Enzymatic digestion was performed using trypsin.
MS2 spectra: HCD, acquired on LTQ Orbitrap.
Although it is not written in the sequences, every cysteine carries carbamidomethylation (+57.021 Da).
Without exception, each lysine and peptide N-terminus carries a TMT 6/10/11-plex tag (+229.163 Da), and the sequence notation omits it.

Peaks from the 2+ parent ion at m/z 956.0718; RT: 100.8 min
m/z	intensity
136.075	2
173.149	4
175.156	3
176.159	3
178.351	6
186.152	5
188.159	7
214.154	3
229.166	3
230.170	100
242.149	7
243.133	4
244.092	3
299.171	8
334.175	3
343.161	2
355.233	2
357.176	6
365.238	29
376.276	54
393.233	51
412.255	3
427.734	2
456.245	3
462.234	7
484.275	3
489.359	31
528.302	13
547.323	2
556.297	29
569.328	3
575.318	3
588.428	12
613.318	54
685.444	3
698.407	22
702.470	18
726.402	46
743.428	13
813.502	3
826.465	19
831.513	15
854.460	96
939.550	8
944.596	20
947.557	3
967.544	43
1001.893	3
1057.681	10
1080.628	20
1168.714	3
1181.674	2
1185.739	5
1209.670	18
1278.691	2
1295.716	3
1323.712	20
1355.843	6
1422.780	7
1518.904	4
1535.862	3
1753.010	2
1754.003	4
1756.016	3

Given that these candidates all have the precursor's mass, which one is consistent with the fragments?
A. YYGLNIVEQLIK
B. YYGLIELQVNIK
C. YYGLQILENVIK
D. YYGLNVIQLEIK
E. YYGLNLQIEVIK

Answer: C, YYGLQILENVIK.

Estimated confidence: 99%
Fragment annotation: 136.075 imm. Y; 214.154 internal LQ-CO; 230.170 cleaved tag; 242.149 internal LQ; 243.133 internal LE; 244.092 internal EN; 299.171 internal GLQ; 334.175 internal YGL; 343.161 internal ENV; 355.233 internal LQI; 357.176 internal LEN; 365.238 a1; 376.276 y1; 393.233 b1; 412.255 internal GLQI; 456.245 internal LENV; 462.234 internal YGLQ; 484.275 internal QILE; 489.359 y2; 528.302 a2; 556.297 b2; 588.428 y3; 613.318 b3; 685.444 y4-NH3; 698.407 a4; 702.470 y4; 726.402 b4; 813.502 y5-H2O; 826.465 a5; 831.513 y5; 854.460 b5; 939.550 a6; 944.596 y6; 947.557 precursor-NH3++; 967.544 b6; 1057.681 y7; 1080.628 b7; 1168.714 y8-NH3; 1181.674 a8; 1185.739 y8; 1209.670 b8; 1295.716 a9; 1323.712 b9; 1355.843 y10; 1422.780 b10; 1518.904 y11; 1535.862 b11